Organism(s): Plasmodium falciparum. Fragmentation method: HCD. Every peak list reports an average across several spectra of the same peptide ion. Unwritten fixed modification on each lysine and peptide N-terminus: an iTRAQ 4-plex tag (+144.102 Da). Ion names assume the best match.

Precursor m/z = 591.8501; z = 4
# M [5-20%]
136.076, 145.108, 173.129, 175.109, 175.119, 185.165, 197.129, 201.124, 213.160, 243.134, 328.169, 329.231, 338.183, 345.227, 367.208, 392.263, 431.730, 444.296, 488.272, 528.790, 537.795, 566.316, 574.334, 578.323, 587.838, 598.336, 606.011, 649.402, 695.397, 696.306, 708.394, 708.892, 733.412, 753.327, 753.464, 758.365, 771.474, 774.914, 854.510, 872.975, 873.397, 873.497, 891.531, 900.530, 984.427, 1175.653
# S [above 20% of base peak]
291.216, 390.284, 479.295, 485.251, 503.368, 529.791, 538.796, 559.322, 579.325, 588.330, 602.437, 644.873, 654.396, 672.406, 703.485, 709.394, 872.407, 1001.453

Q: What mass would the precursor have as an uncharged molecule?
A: Applying (m/z − 1.00728) × 4 yields 2363.371 Da.

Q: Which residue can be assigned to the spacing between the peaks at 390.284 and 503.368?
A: Gap 113.084: leucine or isoleucine (L/I), residue mass 113.084.

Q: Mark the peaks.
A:
145.108 → whole tag
173.129 → int TV-CO
185.165 → int VL-CO
201.124 → int TV
213.160 → int VL
243.134 → int EL
291.216 → y(1)
367.208 → b(4)++
390.284 → y(2)
431.730 → b(5)++
488.272 → b(6)++
503.368 → y(3)
529.791 → b(7)-H2O++
538.796 → b(7)++
579.325 → b(8)-H2O++
588.330 → b(8)++
602.437 → y(4)
644.873 → b(9)++
703.485 → y(5)
709.394 → b(10)++
733.412 → b(4)
774.914 → b(11)++
872.975 → b(13)-H2O++
1175.653 → b(8)

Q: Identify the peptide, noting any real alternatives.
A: SKNDELTVLEMLTVLVK
Reliability: 0.99

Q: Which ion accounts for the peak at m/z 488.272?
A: The ion b(6)++ gives the peak at m/z 488.272; it corresponds to the first 6 residues (SKNDEL), charge 2+.

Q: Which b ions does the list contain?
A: b4, b5, b6, b7, b8, b9, b10 and b11.

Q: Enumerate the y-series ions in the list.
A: y1, y2, y3, y4 and y5.